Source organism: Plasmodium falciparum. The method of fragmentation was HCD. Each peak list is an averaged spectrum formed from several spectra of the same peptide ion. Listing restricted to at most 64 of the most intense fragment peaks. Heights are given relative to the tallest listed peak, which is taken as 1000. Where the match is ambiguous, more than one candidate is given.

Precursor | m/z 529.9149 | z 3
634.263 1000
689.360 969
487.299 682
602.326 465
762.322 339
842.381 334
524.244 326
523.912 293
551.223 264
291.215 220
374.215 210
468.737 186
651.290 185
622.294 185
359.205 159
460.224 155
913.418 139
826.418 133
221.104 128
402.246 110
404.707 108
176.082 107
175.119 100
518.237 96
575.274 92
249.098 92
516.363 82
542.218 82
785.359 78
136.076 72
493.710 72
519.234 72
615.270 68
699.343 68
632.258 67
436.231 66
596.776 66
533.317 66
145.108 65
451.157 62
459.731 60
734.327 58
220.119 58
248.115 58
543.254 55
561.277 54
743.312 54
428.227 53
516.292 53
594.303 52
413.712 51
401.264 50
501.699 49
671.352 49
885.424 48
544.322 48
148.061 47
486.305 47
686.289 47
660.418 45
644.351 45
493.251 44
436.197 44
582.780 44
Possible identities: {"(itraq4)-VDC(cam)DQHSDIAQR": "99%"}
PTMs: an iTRAQ 4-plex tag on the N-terminus and carbamidomethylation on C3
Elemental formula: C60[13C]3H102N21[15N]O24S
Monoisotopic mass: 1586.7229 Da
Share of listed intensity explained: 62%
Backbone bonds with an ion: 9 of 11
Annotated peaks:
* 175.119 = y1
* 374.215 = y3
* 487.299 = y4
* 602.326 = y5
* 689.360 = y6
* 826.418 = y7
* 413.712 = y7(2+)
* 615.270 = y10(2+)
* 359.205 = b2
* 519.234 = b3
* 634.263 = b4
* 762.322 = b5
* 493.710 = b7(2+)
* 551.223 = b8(2+)
* 671.352 = y6-H2O
* 404.707 = y7-H2O(2+)
* 468.737 = y8-H2O(2+)
* 542.218 = b8-H2O(2+)
* 734.327 = a5
* 523.912 = p-H2O(3+)
* 524.244 = p-NH3(3+)
* 145.108 = cleaved tag